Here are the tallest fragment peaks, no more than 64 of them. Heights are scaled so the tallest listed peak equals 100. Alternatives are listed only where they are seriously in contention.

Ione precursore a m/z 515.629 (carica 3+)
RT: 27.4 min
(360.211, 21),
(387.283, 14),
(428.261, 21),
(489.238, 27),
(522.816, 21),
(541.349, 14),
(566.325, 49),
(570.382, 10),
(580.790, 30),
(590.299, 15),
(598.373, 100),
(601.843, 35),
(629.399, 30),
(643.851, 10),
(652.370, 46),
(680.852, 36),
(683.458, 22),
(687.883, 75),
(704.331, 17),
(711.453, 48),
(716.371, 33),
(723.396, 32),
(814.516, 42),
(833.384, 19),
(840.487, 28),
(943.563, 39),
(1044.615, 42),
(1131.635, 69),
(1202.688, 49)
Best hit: VAATASTEK[Carbamidomethyl]LELVR
Assignment confidence: strong
Mods: carbamidomethylation on K9
Molecular formula: C66H117N19O23
Calculated mass: 1543.8570 Da
Share of listed intensity explained: 54%
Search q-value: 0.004
Source protein: NADPH-dependent alkenal/one oxidoreductase, chloroplastic (AOR, Q9ZUC1)
Stretches of unproven order: L10-R14
Annotated peaks:
y8 2+	522.816
y9 2+	566.325
y10 2+	601.843
y5	629.399
y11-NH3 2+	643.851
y11 2+	652.370
y12 2+	687.883
y13 2+	723.396
y6	814.516
y7	943.563
y8	1044.615
y9	1131.635
y10	1202.688

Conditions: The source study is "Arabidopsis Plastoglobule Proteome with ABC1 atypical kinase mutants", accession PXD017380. Taxon: Arabidopsis thaliana. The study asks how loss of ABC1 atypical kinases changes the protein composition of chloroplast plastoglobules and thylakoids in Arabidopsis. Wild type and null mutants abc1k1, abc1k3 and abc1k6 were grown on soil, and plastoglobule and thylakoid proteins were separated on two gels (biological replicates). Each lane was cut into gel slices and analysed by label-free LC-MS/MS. Recorded for this sample: strain: Col-0; time: 2.5 weeks growth; medium: soil, 16 hour photoperiod. Protease for the digest: trypsin. MS used: Q Exactive.